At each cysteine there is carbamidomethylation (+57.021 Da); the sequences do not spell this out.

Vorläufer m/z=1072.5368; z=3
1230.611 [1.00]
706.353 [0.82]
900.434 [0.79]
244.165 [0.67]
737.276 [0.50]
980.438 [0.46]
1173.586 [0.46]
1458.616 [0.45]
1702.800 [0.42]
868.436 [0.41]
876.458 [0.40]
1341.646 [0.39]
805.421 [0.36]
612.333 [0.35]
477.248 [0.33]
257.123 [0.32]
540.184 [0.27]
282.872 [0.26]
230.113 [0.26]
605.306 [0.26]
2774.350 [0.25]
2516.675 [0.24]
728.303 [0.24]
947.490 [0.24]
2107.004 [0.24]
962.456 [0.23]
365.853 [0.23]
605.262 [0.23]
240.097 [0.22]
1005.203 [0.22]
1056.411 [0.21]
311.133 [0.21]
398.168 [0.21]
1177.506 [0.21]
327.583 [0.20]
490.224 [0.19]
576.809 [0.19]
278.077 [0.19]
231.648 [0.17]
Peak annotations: 477.248 = y4 | 605.306 = y5 | 706.353 = y6 | 805.421 = y7 | 876.458 = y8 | 947.490 = y9 | 1173.586 = y11 | 1230.611 = y12 | 1702.800 = y16 | 230.113 = b3 | 1341.646 = y13-17 | 612.333 = b7-18
Assignment: ASAVSTILGLQDTQQDTQQGPEAAVTQGCIK
Match confidence: 90%
Modified residues: only the fixed ones | Monoisotopic mass: 3214.5776 Da | Matched intensity: 40% | Cleavages seen: 10 of 30 | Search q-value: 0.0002 | Source protein: Si:dkeyp-69e1.8 (si:dkeyp-69e1.8, A0A671YPB5) | Location: 23-53 | Observed mass: 3214.589 Da | Residues whose order the peaks leave open: A1-A3, V4-Q15, D16-Q19, P21-E22, G28-K31

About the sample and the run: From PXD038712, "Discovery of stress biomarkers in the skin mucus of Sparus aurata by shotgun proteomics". Origin (species): Sparus aurata. Sample conditions: material: skin mucus; treatment: hypoxia. Protein cleavage by trypsin. Instrument: Q Exactive.